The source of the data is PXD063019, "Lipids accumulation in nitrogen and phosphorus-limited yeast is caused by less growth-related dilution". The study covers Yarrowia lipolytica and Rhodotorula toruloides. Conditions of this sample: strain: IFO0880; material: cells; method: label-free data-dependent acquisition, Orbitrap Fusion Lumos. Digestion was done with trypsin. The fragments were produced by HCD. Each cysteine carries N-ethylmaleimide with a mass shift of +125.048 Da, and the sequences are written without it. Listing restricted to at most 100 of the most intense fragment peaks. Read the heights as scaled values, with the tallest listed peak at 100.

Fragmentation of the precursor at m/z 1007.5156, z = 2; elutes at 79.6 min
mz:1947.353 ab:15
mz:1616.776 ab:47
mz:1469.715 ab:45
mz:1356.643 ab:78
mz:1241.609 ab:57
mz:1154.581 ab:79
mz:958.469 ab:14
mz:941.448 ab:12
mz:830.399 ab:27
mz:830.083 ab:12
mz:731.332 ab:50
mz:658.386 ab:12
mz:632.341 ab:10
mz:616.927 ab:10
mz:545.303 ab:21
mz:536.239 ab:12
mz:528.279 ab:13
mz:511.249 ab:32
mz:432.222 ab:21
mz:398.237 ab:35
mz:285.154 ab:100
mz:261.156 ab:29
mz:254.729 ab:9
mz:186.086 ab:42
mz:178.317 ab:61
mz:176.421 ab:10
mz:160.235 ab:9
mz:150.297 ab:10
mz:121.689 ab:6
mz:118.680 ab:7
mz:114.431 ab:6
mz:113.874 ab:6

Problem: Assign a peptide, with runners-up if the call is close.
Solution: ANVIFLDSPVQVGYSYGGK
How sure: 99%

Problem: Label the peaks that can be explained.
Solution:
186.086	b2
261.156	y3
285.154	b3
398.237	b4
511.249	y5
528.279	b5-NH3
545.303	b5
658.386	b6
731.332	y7
830.399	y8
958.469	y9
1154.581	y11
1241.609	y12
1356.643	y13
1469.715	y14
1616.776	y15

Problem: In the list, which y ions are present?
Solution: y3, y5, y7, y8, y9, y11, y12, y13, y14 and y15.

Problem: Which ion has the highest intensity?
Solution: mz=285.154; ion=b3; description=the first 3 residues (ANV), charge 1+

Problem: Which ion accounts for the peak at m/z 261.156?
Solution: The signal at m/z 261.156 is annotated y3: the last 3 residues (GGK), charge 1+.